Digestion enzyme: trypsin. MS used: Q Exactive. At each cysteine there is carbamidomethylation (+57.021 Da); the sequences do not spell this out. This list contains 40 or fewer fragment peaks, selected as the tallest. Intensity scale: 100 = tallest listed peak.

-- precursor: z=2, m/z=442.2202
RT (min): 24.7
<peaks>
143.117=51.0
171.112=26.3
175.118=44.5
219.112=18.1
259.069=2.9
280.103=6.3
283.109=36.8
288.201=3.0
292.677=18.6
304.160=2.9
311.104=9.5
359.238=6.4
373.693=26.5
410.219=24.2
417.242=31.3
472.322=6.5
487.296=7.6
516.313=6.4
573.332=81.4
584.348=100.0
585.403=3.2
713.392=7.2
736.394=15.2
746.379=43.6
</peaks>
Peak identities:
573.332,y5
175.118,y1
283.109,a2
417.242,y3
410.219,precursor-CH4SO^2+
736.394,y6
311.104,b2
516.313,y4
304.160,y2
Proposed peptides: {"M[Oxidation]YGVLER": 0.99}
Formula: C38H62N10O12S; Calculated mass: 882.4269 Da; Error: -1.2 ppm; Cleavages seen: 6 of 6; Observed mass: 882.426 Da